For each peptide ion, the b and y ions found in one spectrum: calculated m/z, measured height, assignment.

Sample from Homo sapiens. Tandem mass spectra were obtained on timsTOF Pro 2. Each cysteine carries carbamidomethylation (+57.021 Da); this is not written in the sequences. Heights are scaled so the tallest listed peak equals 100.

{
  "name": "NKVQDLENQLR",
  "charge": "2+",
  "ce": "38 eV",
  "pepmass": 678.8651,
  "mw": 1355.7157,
  "x": [470.272,585.299,659.347,698.383,772.431,887.458,1069.527],
  "intensity": [41,38,59,38,100,90,36],
  "ann": ["b4","b5","y5","b6","y6","y7","b9"]
}

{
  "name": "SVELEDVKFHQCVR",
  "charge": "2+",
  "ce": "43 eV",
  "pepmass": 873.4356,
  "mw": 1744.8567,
  "x": [316.150,429.234,434.218,558.277,562.277,699.336,772.372,846.404,900.467,974.499,1047.536,1073.567,1184.595,1188.594,1559.764],
  "intensity": [61,67,61,57,47,100,57,40,85,57,31,50,24,73,50],
  "ann": ["b3","b4","y3","b5","y4","y5","b7","y6","b8","y7","b9","y8","b10","y9","y12"]
}

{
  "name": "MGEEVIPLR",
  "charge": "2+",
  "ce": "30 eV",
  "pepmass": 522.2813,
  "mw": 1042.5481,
  "x": [288.203,318.112,385.256,447.154,498.340,597.408,726.451,855.493,912.515],
  "intensity": [76,30,32,37,100,77,43,13,22],
  "ann": ["y2","b3","y3","b4","y4","y5","y6","y7","y8"]
}

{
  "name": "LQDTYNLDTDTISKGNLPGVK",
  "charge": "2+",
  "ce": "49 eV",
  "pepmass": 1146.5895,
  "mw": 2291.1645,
  "x": [400.255,458.225,684.404,812.499,1228.690,1444.764],
  "intensity": [38,67,56,100,28,74],
  "ann": ["y4","b4","y7","y8","y12","y14"]
}

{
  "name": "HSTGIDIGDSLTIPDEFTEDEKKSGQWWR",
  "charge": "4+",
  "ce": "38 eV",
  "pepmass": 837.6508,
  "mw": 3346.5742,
  "x": [492.225,599.291,611.278,724.362,848.908,896.411,983.443,1019.469,1076.011,1126.535,1197.575,1310.659],
  "intensity": [42,56,34,54,23,36,38,100,53,30,20,22],
  "ann": ["b10^2","b12^2","b6","b7","y13^2","b9","b10","y16^2","y17^2","y18^2","b12","b13"]
}

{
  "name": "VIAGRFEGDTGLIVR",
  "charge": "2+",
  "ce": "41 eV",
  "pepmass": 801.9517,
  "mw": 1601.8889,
  "x": [387.271,497.319,658.425,773.430,773.452,830.473,945.479,959.516,1103.548,1106.584],
  "intensity": [100,75,44,66,94,69,83,50,42,46],
  "ann": ["y3","b5","y6","b7","y7","y8","b9","y9","b11","y10"]
}

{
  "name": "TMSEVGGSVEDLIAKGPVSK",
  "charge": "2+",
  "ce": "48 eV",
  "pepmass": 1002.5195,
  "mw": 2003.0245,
  "x": [234.145,430.266,449.170,487.287,548.238,615.382,686.420,749.313,799.504,848.382,912.588,1027.615,1092.451,1156.657,1205.535,1255.726,1318.620,1342.758,1389.657,1399.779,1456.801,1517.752,1555.869],
  "intensity": [64,67,54,76,97,77,100,24,39,40,40,42,41,89,38,50,46,41,47,39,47,31,66],
  "ann": ["y2","y4","b4","y5","b5","y6","y7","b8","y8","b9","y9","y10","b11","y11","b12","y12","b13","y13","b14","y14","y15","b15","y16"]
}

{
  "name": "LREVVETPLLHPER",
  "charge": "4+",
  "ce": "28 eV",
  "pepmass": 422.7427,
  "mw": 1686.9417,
  "x": [304.162,382.724,399.235,401.214,431.251,498.303,538.273,597.372,645.364,651.357,726.414,764.441,861.494,1091.584],
  "intensity": [39,37,26,54,33,100,37,33,25,67,43,53,27,5],
  "ann": ["y2","y6^2","b3","y3","y7^2","b4","y4","b5","y11^2","y5","b6","y6","y7","y9"]
}

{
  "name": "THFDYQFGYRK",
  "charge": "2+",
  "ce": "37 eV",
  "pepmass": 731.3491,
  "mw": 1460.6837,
  "x": [239.114,386.182,664.273,670.367,792.331,798.426,961.489,1076.516,1223.584],
  "intensity": [72,100,66,77,47,61,71,51,60],
  "ann": ["b2","b3","b5","y5","b6","y6","y7","y8","y9"]
}

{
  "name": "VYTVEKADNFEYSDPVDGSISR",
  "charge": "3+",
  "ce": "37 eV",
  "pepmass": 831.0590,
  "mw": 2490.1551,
  "x": [262.151,263.139,364.187,415.722,463.255,473.235,510.753,519.289,584.288,592.298,598.283,634.315,648.809,662.804,720.393,730.341,733.384,773.857,791.430,830.437,831.370,879.896,906.457,945.464,986.944,1014.961,1015.455,1020.500,1032.496,1064.495,1115.019,1115.513,1167.568,1195.559,1196.551,1296.611,1324.602,1459.674,1661.733],
  "intensity": [47,22,21,35,15,32,28,23,16,21,19,42,41,22,23,21,28,27,7,100,27,19,16,26,12,17,14,3,39,31,34,21,20,10,18,7,6,10,18],
  "ann": ["y2","b2","b3","y8^2","b4","y9^2","b9^2","y5","b10^2","b5","y11^2","y6","b11^2","y12^2","b6","b12^2","y7","b13^2","b7","y8","b14^2","b15^2","b8","y9","b17^2","y18^2","b18^2","b9","y10","y19^2","y20^2","b20^2","b10","y11","y21^2","b11","y12","b12","b14"]
}

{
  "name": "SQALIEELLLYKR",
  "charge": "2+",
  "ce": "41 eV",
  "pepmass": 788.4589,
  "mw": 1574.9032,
  "x": [400.219,466.277,513.303,579.361,642.346,692.445,805.529,884.472,934.572,1063.615,1176.699,1289.783,1360.820],
  "intensity": [100,80,80,100,76,73,100,78,49,83,73,56,40],
  "ann": ["b4","y3","b5","y4","b6","y5","y6","b8","y7","y8","y9","y10","y11"]
}

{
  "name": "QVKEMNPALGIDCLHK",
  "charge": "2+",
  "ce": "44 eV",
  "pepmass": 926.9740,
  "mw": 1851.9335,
  "x": [485.272,616.312,730.355,898.445,955.503,1123.593],
  "intensity": [79,82,31,87,98,100],
  "ann": ["b4","b5","b6","b8","y8","y10"]
}

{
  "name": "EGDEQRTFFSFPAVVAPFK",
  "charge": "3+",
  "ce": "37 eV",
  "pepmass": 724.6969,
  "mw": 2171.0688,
  "x": [391.234,414.753,482.212,488.287,559.199,561.340,599.262,660.408,731.445,807.446,816.348,828.498,963.417,975.566,1062.598,1110.485,1197.517,1209.667,1344.585],
  "intensity": [64,76,81,55,54,70,100,81,63,66,49,68,78,8,44,40,39,45,54],
  "ann": ["y3","y8^2","b8^2","y9^2","b5","y5","b10^2","y6","y7","y14^2","b7","y8","b8","y9","y10","b9","b10","y11","b11"]
}

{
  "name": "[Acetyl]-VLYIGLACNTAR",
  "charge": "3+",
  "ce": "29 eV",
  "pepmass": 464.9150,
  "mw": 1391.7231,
  "x": [418.234,431.714,488.256,531.318,692.314,772.460,862.420,975.504],
  "intensity": [65,87,64,100,51,43,82,32],
  "ann": ["b3","y8^2","y9^2","b4","y6","b7","y8","y9"]
}